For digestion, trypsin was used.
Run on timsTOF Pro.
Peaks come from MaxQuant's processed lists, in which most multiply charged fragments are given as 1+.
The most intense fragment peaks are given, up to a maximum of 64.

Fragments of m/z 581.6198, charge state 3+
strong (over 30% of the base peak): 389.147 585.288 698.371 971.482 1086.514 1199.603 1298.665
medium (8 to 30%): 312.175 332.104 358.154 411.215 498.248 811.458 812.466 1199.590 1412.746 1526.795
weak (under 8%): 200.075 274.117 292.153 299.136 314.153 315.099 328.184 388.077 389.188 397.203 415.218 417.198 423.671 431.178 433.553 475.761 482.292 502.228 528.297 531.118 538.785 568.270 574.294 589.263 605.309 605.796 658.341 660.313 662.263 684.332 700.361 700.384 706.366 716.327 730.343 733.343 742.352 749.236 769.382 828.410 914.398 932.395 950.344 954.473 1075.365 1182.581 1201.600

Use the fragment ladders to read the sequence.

In neutral form, the 3+ precursor at m/z 581.6198 has a mass of 1741.838 Da.

The y series is read from the C-terminus and starts from water plus a proton (19.018):
y2 312.175: +293.157 = maybe H + R; order not shown
y3 498.248: +186.073 = W
y4 585.288: +87.040 = S
y5 698.371: +113.083 = L/I
y6 811.458: +113.087 = L/I
y7 971.482: +160.024 = C(+57.02)
y8 1086.514: +115.032 = D
y9 1199.603: +113.089 = L/I
y10 1298.665: +99.062 = V
y12 1526.795: +228.130 = maybe D + L/I, or E + V; order not shown
From the final y ion to the full peptide (MH+): 216.05 = a stretch of undetermined residues

b fragments, read from the N-terminus, starting with one proton (1.007):
b ion 332.104: +331.097 = a stretch of undetermined residues
b ion 932.395: +600.291 = a stretch of undetermined residues

From b 332.104, y 1526.795 and the neutral mass: 115.05 = D
From b 332.104, y 1298.665 and the neutral mass: 113.08 = L/I

From these steps alone: (216.05 Da)DLVLDC[Carbamidomethyl]LLSW(293.157 Da). L = Leu or Ile.

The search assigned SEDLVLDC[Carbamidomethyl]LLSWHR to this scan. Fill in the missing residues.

216.05: SE, 216.075 by calculation
293.157: HR, 293.160 by calculation
The whole peptide comes to 1741.846 Da, against 1741.838 measured.

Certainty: high, 99%
Peaks accounted for:
274.117 → int SW
312.175 → y2
328.184 → int DLV
332.104 → b3
389.147 → int LDC[Carbamidomethyl]
498.248 → y3
502.228 → int LDC[Carbamidomethyl]L
568.270 → y4-17
585.288 → y4
698.371 → y5
706.366 → y11^2
811.458 → y6
828.410 → y13^2
914.398 → b8-18
932.395 → b8
954.473 → y7-17
971.482 → y7
1086.514 → y8
1182.581 → y9-17
1199.603 → y9
1298.665 → y10
1526.795 → y12